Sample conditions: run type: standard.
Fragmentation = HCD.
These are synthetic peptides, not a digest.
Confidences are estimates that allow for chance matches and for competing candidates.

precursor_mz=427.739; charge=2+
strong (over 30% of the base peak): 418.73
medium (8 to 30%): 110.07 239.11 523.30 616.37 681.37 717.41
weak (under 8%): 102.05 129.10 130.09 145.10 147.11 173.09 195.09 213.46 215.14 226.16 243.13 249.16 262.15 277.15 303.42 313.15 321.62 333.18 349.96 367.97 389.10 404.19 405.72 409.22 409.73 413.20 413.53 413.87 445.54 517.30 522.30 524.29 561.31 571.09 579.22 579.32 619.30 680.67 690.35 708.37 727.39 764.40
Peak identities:
147.11  y_1 +K
333.18  y_3 +GE
517.30  y_5 +AL
616.37  y_6 +V
717.41  y_7 +T
239.11  b_2 +HT
409.22  b_4 +VA
522.30  b_5 +L
579.32  b_6 +G
708.37  b_7 +E
129.10  y_1-H2O
130.09  y_1-NH3
561.31  b_6-H2O
690.35  b_7-H2O
418.73  prec-H2O 2+
102.05  immonium E
110.07  immonium H
Putative peptide: HTVALGEK (near certain, 99%)
Chemical formula: C37H63N11O12 | Bond coverage: 7 of 7 | Measured neutral mass: 853.463 Da | Order not fixed by the main ion series: none